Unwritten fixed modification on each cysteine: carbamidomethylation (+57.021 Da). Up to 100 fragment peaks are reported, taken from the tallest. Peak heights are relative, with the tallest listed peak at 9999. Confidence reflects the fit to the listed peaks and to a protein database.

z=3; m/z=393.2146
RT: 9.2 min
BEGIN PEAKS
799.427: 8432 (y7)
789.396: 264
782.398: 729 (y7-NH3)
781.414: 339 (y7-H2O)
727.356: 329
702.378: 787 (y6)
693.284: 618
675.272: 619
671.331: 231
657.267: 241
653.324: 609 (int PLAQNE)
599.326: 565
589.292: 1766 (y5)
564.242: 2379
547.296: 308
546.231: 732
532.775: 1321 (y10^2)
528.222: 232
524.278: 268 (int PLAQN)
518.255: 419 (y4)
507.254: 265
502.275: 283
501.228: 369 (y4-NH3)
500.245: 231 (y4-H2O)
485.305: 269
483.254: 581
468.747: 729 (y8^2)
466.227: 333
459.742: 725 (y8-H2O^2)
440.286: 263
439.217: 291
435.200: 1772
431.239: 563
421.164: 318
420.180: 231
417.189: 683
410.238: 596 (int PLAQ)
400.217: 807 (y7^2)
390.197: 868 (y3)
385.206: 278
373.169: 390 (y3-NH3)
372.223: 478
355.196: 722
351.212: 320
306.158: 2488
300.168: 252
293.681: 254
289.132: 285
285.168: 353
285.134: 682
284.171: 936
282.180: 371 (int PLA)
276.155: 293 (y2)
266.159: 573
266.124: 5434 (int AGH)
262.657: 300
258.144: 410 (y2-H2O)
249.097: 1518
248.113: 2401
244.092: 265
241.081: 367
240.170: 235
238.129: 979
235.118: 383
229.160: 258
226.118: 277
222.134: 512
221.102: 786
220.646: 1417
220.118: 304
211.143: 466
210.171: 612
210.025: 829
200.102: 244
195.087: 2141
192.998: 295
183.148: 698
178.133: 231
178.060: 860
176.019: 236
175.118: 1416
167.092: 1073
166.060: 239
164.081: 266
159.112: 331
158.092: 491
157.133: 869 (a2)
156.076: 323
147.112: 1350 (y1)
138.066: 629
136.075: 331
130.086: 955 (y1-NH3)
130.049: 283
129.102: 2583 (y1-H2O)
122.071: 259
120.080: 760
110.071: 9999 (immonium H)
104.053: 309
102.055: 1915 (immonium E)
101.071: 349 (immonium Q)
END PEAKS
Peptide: IAGHPLAQNEK (very high, 99%)
Mods: none
Molecular formula: C51H84N16O16
Calculated monoisotopic mass: 1176.6251 Da
Cleavages seen: 9 of 10
Neutral mass: 1176.622 Da

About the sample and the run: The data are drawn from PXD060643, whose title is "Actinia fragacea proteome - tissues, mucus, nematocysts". Sample organism: Actinia fragacea. Peptides were produced with trypsin as the protease. How were the spectra acquired? On Q Exactive HF, using HCD.